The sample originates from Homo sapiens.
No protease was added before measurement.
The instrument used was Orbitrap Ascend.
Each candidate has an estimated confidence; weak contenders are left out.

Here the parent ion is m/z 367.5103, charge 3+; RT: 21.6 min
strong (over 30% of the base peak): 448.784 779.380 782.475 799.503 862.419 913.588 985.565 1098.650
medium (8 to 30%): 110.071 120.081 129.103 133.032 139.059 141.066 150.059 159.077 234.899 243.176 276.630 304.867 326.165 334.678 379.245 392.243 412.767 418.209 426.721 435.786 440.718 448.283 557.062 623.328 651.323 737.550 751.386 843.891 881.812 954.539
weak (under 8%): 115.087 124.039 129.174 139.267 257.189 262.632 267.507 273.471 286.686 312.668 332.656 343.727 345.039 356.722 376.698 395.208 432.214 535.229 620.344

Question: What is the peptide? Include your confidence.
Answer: HEREVQTAM
Reliability: 0.99
Not ruled out: none

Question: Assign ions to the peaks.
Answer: y1 150.06; b4²⁺ 276.63; b5 651.32; b5²⁺ 326.17; b6 779.38; b7²⁺ 440.72; b4-NH3 535.23; b7-H2O 862.42; a5 623.33; a6 751.39; immonium H 110.07

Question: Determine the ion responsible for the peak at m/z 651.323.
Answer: m/z 651.323 is due to b5, that is, the first 5 residues (HEREV), charge 1+.

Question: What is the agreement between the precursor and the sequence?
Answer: The m/z should be 367.5100 in theory, so the error is +0.9 ppm.